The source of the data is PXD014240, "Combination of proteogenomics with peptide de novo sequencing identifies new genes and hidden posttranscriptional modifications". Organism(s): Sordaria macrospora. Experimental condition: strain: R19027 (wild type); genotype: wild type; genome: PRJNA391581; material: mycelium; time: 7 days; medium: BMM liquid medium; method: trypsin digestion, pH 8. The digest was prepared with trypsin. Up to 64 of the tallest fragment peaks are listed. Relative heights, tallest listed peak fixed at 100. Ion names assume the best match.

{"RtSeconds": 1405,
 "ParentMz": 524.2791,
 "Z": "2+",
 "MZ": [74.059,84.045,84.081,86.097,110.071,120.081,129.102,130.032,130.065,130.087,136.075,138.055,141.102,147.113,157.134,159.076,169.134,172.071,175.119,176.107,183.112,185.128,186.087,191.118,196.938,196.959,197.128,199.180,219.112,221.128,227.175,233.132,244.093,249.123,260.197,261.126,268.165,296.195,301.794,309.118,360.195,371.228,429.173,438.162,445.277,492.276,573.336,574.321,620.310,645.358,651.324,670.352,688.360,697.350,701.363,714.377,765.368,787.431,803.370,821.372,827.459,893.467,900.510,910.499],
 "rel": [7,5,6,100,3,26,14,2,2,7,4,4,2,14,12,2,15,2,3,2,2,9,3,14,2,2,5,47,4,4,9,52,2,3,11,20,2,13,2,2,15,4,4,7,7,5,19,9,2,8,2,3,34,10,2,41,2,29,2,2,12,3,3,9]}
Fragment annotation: 147.113 (y1+ +K) | 260.197 (y2+ +I) | 445.277 (y4+ +GQ) | 573.336 (y6+ +GA) | 688.360 (y7+ +D) | 787.431 (y8+ +V) | 900.510 (y9+ +L) | 261.126 (b2+ +M[Oxidation]L) | 360.195 (b3+ +V) | 129.102 (y1-H2O+) | 130.087 (y1-NH3+) | 371.228 (y3-NH3+) | 670.352 (y7-H2O+) | 197.128 (b2-CH4SO+) | 296.195 (b3-CH4SO+) | 233.132 (a2+) | 492.276 (prec-CH4SO++) | 186.087 (internal-GQ) | 244.093 (internal-DGA) | 84.045 (imm(Q-NH3)) | 84.081 (imm(K-NH3)) | 86.097 (imm(L/I))
Assignment: M[Oxidation]LVDGAGQIK - confident, 99%
Source protein: T-complex protein 1 subunit zeta (SMACR_06051, A0A8S8ZLC5)
Organism: Sordaria macrospora
Observed mass: 1046.544 Da
Order not shown by the fragments: G5-A6, G7-Q8